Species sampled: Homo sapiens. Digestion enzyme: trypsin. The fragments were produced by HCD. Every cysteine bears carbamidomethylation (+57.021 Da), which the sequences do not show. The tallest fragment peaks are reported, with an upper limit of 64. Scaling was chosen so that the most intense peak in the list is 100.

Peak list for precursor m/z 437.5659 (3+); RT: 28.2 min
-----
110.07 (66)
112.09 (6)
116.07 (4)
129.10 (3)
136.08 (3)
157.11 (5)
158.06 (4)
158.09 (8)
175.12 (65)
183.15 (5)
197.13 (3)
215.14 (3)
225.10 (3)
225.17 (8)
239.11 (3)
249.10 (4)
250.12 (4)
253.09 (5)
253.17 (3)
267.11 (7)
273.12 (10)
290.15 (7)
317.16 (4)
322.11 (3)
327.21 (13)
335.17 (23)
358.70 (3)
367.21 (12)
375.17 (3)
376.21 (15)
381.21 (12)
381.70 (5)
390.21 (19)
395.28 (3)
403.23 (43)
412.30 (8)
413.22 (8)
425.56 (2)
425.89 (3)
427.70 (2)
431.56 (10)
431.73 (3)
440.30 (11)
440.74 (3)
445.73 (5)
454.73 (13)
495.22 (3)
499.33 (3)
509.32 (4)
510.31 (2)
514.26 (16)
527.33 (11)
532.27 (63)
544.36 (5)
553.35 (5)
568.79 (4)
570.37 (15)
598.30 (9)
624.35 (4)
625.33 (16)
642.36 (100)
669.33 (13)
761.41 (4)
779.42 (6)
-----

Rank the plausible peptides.
RLGLSDHEIDR (confidence 99%)

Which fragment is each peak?
ion	m/z
y1	175.12
y2	290.15
y3	403.23
y4	532.27
y5	669.33
y5^2	335.17
b3	327.21
b4	440.30
b5	527.33
b6	642.36
b7	779.42
b7^2	390.21
b8^2	454.73
b10^2	568.79
y1-H2O	157.11
y1-NH3	158.09
y2-NH3	273.12
y4-H2O	514.26
b2-NH3	253.17
b5-H2O	509.32
b5-NH3	510.31
b6-H2O	624.35
b6-NH3	625.33
b7-H2O	761.41
b7-H2O^2	381.21
b7-NH3^2	381.70
b8-H2O^2	445.73
a4	412.30
a5	499.33
precursor-H2O^3	431.56
internal DH-CO	225.10
internal HE-CO	239.11
internal HE-H2O	249.10
internal DH	253.09
internal HE	267.11
internal DHEI	495.22
immonium H	110.07
immonium R-NH3	112.09

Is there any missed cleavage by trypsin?
1 found, after R1.

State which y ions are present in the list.
y1, y2, y3, y4 and y5.

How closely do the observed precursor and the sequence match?
From the calculated m/z, 437.5652, an error of +1.5 ppm follows.